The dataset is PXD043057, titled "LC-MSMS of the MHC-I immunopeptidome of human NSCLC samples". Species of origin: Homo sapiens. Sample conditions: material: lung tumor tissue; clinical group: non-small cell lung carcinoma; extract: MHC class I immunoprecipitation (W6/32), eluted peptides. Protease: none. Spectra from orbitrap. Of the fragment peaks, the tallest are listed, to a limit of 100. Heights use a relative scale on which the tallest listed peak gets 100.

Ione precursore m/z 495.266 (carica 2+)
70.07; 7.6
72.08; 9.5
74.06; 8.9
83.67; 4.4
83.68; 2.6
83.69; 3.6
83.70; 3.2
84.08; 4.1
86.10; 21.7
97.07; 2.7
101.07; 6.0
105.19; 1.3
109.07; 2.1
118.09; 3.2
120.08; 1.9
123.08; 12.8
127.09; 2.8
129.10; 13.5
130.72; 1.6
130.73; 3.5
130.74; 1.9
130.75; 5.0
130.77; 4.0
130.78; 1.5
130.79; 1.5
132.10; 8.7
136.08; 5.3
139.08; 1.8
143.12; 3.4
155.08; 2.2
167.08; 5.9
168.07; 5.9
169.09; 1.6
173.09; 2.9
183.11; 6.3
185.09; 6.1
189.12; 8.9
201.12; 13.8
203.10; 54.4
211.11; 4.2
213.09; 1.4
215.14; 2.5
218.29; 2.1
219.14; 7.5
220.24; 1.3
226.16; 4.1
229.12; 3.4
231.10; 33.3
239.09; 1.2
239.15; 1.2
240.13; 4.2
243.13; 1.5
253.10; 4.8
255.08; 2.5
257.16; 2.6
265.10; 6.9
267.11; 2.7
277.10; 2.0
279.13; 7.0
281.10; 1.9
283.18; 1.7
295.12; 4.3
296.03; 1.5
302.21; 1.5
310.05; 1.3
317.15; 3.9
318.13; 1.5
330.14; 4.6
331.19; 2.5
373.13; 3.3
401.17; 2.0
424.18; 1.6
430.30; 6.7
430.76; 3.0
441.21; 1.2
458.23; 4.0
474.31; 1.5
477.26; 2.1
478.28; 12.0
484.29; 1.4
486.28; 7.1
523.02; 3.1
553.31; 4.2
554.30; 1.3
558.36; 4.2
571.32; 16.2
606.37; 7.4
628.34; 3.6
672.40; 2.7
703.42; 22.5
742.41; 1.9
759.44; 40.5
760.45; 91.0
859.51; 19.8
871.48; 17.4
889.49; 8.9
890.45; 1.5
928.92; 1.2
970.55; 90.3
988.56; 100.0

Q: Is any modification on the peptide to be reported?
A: The answer is no.

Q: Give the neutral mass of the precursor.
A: 988.517 Da = 2 × (m/z − 1.00728).

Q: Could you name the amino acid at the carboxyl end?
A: Leucine or isoleucine, written L/I.

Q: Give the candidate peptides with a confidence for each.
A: TESNQKLGL (confident)

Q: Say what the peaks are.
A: [(74.06, "a1"), (84.08, "K-NH3 immonium"), (86.10, "L/I immonium"), (101.07, "Q immonium"), (132.10, "y1"), (189.12, "y2"), (203.10, "a2"), (213.09, "b2-H2O"), (231.10, "b2"), (302.21, "y3"), (318.13, "b3"), (330.14, "int. SNQ"), (430.30, "y4"), (458.23, "int. SNQK"), (484.29, "int. NQKL"), (558.36, "y5"), (672.40, "y6"), (742.41, "y7-NH3"), (759.44, "y7")]

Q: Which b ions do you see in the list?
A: b2 and b3.

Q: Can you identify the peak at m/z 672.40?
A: m/z: 672.40 | Ion: y6 | Description: the last 6 residues (NQKLGL), charge 1+

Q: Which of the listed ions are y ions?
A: y1, y2, y3, y4, y5, y6 and y7.